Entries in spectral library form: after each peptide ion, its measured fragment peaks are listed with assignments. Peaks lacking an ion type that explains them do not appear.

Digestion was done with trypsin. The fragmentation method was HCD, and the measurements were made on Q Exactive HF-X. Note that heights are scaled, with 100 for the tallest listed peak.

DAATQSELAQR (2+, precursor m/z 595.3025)
703.382 <100> (y6)
187.074 <86> (b2)
831.442 <57> (y7)
932.491 <53> (y8)
258.112 <46> (b3)
159.078 <40> (a2)
586.294 <39> (p-H2O^2)
175.121 <31> (y1)
374.218 <29> (y3)
303.181 <28> (y2)
487.304 <27> (y4)
616.351 <27> (y5)
493.263 <23> (y9-H2O^2)
230.116 <18> (a3)
1003.529 <17> (y9)
101.073 <17> (Imm-Q)
341.150 <16> (b4-H2O)
359.160 <16> (b4)
814.420 <15> (y7-NH3)
407.220 <11> (y7-H2O^2)
457.745 <10> (y8-H2O^2)
469.211 <6> (b5-H2O)
466.751 <6> (y8^2)
240.101 <5> (b3-H2O)
458.237 <5> (y8-NH3^2)
416.225 <4> (y7^2)
Certainty: 99%

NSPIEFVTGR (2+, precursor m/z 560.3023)
708.376 <100> (y6)
918.515 <65> (y8)
459.761 <61> (y8^2)
579.332 <53> (y5)
174.090 <42> (a2)
120.082 <37> (Imm-F)
821.462 <33> (y7)
202.085 <22> (b2)
432.261 <21> (y4)
333.192 <18> (y3)
340.191 <16> (int PIE)
690.366 <8> (y6-H2O)
282.112 <8> (b3-NH3)
299.139 <8> (b3)
232.143 <7> (y2)
551.792 <6> (p-NH3^2)
102.056 <6> (Imm-E)
175.121 <6> (y1)
258.148 <6> (int VTG)
487.263 <6> (int PIEF)
281.126 <5> (b3-H2O)
316.164 <5> (y3-NH3)
503.275 <4> (y9^2)
346.182 <4> (y6-NH3^2)
298.179 <3> (int SPI)
Certainty: 99%

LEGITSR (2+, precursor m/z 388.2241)
533.311 <100> (y5)
215.142 <51> (a2)
662.357 <42> (y6)
175.121 <25> (y1)
243.137 <18> (b2)
363.203 <15> (y3)
300.160 <7> (b3)
644.346 <7> (y6-H2O)
102.057 <5> (Imm-E)
262.156 <5> (y2)
346.177 <4> (y3-NH3)
158.094 <4> (y1-NH3)
476.290 <4> (y4)
245.127 <2> (y2-NH3)
112.089 <2> (Imm-R-NH3)
516.284 <2> (y5-NH3)
515.299 <2> (y5-H2O)
129.115 <1> (Imm-R)
272.164 <1> (a3)
Certainty: 99%

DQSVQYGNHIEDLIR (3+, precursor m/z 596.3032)
670.844 <100> (y11-NH3^2)
244.096 <81> (b2)
772.406 <70> (y13^2)
615.325 <58> (y10^2)
670.350 <43> (y11-H2O^2)
313.118 <40> (b3-H2O)
227.069 <38> (b2-NH3)
645.364 <34> (y5)
758.453 <31> (y6)
401.292 <30> (y3)
728.890 <26> (y12^2)
175.121 <25> (y1)
679.356 <25> (y11^2)
1066.577 <23> (y9)
159.115 <22> (int SV-CO)
895.512 <20> (y7)
534.291 <19> (y9^2 M+1)
315.170 <19> (int QSV)
533.794 <19> (y9^2)
331.128 <18> (b3)
1229.643 <18> (y10)
226.085 <16> (b2-H2O)
448.260 <16> (y7^2)
101.073 <15> (Imm-Q)
763.895 <14> (y13-NH3^2)
187.111 <12> (int SV)
412.188 <11> (b4-H2O)
606.814 <11> (y10-NH3^2)
228.138 <9> (int VQ)
216.101 <9> (a2)
110.073 <9> (Imm-H)
525.280 <7> (y9-NH3^2)
136.078 <7> (Imm-Y)
1009.555 <7> (y8)
505.284 <6> (y8^2)
288.207 <6> (y2)
264.138 <5> (int QY-CO)
297.159 <4> (int QSV-H2O)
349.154 <4> (int QYG)
720.378 <4> (y12-NH3^2)
292.133 <4> (int QY)
496.765 <4> (y8-NH3^2)
1357.694 <3> (y11)
309.134 <3> (int GNH)
158.095 <3> (y1-NH3)
Certainty: 99%